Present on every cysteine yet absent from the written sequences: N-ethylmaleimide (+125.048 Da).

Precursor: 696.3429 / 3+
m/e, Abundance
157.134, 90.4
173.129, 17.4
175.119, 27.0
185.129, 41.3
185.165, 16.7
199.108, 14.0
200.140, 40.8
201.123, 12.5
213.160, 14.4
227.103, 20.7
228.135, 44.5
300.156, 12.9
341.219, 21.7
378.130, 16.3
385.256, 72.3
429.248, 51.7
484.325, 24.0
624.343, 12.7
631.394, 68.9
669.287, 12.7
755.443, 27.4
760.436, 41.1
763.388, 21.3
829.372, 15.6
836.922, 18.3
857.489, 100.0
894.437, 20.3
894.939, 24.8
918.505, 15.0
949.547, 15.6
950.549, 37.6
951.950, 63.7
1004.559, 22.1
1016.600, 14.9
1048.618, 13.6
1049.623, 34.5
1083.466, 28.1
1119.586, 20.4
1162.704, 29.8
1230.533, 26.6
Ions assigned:
- 157.134: a2
- 175.119: y1
- 185.129: b2
- 199.108: int(PE-28)
- 227.103: int(PE)
- 300.156: b3
- 378.130: int(DDF)
- 385.256: y3
- 429.248: y7^2
- 484.325: y4
- 624.343: y10^2
- 631.394: y5
- 760.436: y6
- 763.388: y12^2
- 836.922: y13^2
- 857.489: y7
- 894.437: y14^2
- 894.939: y14^2 13C
- 951.950: y15^2
- 1004.559: y8
- 1083.466: b9
- 1119.586: y9
- 1230.533: b10
Assignment: ALDDFYDKN[Deamidated]FPEFVPLR
ID confidence: near certain
PTMs: deamidation on N9; Molecular formula: C99H139N21O29; Calculated monoisotopic mass: 2086.0048 Da; Bond coverage: 13 of 16; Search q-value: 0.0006; Protein match: V-type proton ATPase catalytic subunit A isoform 2 (Vha68-2, Q27331); Location: 457-473; Organism: Drosophila melanogaster; Precursor neutral mass: 2086.007 Da; Order not shown by the fragments: A1-L2, Y6-D7, P15-L16

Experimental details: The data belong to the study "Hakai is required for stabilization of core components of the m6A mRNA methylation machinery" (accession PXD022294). Species of origin: Drosophila melanogaster. Sample conditions: strain: S2R+; material: cells; silac mix: Hakai knockdown (heavy) vs lacZ control knockdown (light), forward. Digestion: trypsin. MS/MS on Q Exactive Plus, fragmentation by HCD.